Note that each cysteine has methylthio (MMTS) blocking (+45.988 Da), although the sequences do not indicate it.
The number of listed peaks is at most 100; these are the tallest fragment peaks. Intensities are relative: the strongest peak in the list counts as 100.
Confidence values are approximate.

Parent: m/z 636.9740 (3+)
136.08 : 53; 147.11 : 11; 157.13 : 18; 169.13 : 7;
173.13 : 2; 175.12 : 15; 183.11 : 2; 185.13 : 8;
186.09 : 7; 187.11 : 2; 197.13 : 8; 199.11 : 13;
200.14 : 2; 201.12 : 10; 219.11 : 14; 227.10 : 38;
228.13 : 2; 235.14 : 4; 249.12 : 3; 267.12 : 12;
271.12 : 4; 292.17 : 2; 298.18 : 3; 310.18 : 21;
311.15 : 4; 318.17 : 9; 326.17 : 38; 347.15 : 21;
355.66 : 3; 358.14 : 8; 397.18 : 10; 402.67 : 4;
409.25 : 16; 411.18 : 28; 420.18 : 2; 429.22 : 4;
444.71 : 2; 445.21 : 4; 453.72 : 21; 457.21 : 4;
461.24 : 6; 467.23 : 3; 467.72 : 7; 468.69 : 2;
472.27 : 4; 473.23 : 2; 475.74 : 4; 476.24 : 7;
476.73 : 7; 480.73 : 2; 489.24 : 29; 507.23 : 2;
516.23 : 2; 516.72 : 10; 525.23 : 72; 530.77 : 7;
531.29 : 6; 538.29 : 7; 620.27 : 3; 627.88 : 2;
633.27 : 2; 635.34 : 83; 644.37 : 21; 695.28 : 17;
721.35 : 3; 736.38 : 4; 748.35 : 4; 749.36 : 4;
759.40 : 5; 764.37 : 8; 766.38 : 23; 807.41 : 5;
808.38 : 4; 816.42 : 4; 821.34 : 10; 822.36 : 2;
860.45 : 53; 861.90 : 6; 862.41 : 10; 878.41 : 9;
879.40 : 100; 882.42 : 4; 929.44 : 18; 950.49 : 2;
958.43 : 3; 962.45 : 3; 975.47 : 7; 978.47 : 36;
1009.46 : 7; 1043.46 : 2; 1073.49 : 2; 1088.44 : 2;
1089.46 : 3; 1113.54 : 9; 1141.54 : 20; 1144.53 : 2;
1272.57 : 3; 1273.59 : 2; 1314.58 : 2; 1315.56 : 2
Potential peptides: unidentified
Neutral mass: 1907.900 Da

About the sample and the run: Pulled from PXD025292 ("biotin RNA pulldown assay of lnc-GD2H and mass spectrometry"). The specimen is from Mus musculus. Recorded for this sample: strain: C2C12; material: myoblast cell protein extract; treatment: biotinylated lnc-GD2H RNA pulldown; extract: streptavidin RNA pulldown, excised gel band. Digested with trypsin. MS used: Q Exactive.